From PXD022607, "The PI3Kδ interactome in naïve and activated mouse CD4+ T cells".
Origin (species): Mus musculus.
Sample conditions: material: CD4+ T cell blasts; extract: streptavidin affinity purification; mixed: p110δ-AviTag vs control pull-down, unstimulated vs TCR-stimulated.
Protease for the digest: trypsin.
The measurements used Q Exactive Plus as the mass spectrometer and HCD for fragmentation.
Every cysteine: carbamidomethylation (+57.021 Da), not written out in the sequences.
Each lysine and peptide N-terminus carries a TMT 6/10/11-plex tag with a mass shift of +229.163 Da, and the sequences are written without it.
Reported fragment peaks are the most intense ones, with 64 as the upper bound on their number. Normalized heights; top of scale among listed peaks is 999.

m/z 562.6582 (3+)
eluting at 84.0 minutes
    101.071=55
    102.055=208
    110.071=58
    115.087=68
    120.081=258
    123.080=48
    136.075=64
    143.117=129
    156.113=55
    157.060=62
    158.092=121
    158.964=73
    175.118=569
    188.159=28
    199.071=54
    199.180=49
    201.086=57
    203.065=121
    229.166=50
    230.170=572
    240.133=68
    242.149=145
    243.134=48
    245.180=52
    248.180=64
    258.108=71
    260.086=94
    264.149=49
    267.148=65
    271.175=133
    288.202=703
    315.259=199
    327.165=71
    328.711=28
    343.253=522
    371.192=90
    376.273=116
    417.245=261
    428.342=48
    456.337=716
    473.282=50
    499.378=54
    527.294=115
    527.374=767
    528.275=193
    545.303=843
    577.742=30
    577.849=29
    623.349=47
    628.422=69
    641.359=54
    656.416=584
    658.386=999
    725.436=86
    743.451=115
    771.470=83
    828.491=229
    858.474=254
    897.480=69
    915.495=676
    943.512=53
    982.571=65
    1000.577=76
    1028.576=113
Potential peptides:
* ILAESDGLLQELR - very strong
Molecular formula: C71[13C]4H129N18[15N]O24
Theoretical neutral mass: 1684.9562 Da
Intensity explained: 86%
Cleavages seen: 12 of 12
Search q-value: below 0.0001
Protein match: Kinesin-like protein KIF11 (Kif11, Q6P9P6)
Species: Mus musculus
Residues the ladder does not order: none
Annotation: [(175.118, "y1+"), (288.202, "y2+"), (417.245, "y3+"), (545.303, "y4+"), (658.386, "y5+"), (771.470, "y6+"), (828.491, "y7+"), (943.512, "y8+"), (343.253, "b1+"), (456.337, "b2+"), (527.374, "b3+"), (656.416, "b4+"), (743.451, "b5+"), (858.474, "b6+"), (915.495, "b7+"), (1028.576, "b8+"), (158.092, "y1-NH3+"), (271.175, "y2-NH3+"), (527.294, "y4-H2O+"), (528.275, "y4-NH3+"), (264.149, "y4-H2O++"), (641.359, "y5-NH3+"), (725.436, "b5-H2O+"), (897.480, "b7-H2O+"), (315.259, "a1+"), (428.342, "a2+"), (499.378, "a3+"), (628.422, "a4+"), (1000.577, "a8+"), (201.086, "internal-AE"), (203.065, "internal-SD"), (242.149, "internal-LQ"), (243.134, "internal-EL"), (258.108, "internal-QE"), (260.086, "internal-SDG"), (371.192, "internal-LQE"), (101.071, "Imm-Q"), (102.055, "Imm-E"), (230.170, "tag ion")]